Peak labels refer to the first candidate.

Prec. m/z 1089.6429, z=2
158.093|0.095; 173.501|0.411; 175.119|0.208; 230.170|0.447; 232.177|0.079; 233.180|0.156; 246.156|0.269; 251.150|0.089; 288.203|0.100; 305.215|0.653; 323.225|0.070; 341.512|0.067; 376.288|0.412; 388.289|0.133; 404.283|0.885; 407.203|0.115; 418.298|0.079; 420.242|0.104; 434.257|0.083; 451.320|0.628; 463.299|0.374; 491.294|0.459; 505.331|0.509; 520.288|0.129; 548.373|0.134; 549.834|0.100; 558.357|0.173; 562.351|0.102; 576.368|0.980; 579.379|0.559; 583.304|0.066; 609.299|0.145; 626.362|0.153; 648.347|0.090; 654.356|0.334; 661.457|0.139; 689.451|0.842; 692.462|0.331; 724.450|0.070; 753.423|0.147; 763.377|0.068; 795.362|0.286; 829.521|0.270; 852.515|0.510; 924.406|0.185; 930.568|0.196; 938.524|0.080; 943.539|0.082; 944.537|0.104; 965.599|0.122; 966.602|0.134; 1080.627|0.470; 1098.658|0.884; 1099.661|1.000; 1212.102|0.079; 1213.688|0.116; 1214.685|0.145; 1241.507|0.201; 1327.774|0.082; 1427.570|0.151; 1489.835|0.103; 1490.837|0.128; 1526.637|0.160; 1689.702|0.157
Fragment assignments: 451.32 y1, 579.38 y2, 692.46 y3, 829.52 y4, 930.57 y5, 1098.66 y7, 549.83 y7^2, 1213.69 y8, 1489.84 y10, 404.28 b1, 505.33 b2, 576.37 b3, 689.45 b4, 852.52 b5, 965.60 b6, 1080.63 b7, 562.35 y2-NH3, 558.36 b3-H2O, 376.29 a1, 548.37 a3, 661.46 a4, 251.15 internal HL, 407.20 internal PATH, 520.29 internal PATHL, 648.35 internal PATHLQ, 305.22 intact tag, 966.60 b6 iso1, 1099.66 y7 iso1, 1214.69 y8 iso1, 1490.84 y10 iso1
Proposed sequence: [+304.2071]-VTAIYIDPATHLQK[+304.2071]
ID confidence: 0.99
Precursor mass error: +0.3 ppm
Intensity explained: 66%
Cleavages seen: 12 of 13
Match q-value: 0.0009
Order not fixed by the main ion series: P8-A9

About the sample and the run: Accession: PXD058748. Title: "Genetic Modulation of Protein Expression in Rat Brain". The sample is from Rattus norvegicus. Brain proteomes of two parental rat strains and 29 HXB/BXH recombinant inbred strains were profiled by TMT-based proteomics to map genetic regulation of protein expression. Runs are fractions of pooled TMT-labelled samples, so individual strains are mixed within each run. The protease used was trypsin. MS2 spectra: HCD, acquired on Orbitrap Fusion.